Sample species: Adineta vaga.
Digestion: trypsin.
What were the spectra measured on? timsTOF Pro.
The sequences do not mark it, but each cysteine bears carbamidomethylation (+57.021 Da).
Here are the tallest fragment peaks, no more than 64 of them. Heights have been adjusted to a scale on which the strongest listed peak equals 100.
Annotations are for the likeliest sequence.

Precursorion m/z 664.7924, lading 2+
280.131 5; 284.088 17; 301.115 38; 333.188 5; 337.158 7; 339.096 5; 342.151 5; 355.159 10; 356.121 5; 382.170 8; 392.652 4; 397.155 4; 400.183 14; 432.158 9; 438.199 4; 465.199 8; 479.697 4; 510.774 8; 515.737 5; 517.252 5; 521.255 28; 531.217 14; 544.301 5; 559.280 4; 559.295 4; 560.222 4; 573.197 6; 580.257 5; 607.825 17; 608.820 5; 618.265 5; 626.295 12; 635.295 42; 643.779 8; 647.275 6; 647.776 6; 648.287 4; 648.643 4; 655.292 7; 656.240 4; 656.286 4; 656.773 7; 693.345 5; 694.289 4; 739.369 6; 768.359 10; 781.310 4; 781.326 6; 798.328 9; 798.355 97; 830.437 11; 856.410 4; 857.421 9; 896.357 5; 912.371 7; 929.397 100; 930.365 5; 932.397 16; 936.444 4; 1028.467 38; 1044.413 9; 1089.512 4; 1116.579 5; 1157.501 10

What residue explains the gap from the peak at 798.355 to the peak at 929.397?
They sit 131.042 apart, and that matches methionine (M) (residue mass 131.040).

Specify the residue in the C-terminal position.
R, arginine.

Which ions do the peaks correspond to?
y3: 333.188
y5: 521.255
y6: 635.295
y7: 798.355
y8: 929.397
y8++: 465.199
y9: 1028.467
y10: 1157.501
b3: 301.115
b4: 400.183
b5: 531.217
b6: 694.289
y6-NH3: 618.265
y7-NH3: 781.326
y8-NH3: 912.371
b3-NH3: 284.088
b4-H2O: 382.170
precursor-NH3++: 656.286

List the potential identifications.
GNEVMYNGMTGR
Match confidence: firm

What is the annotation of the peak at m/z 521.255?
The identity of the m/z 521.255 peak is y5: the last 5 residues (GMTGR), charge 1+.

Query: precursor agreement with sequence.
+4.0 ppm, based on a calculated m/z of 664.7897.

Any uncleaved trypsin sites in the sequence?
Missed cleavages: none.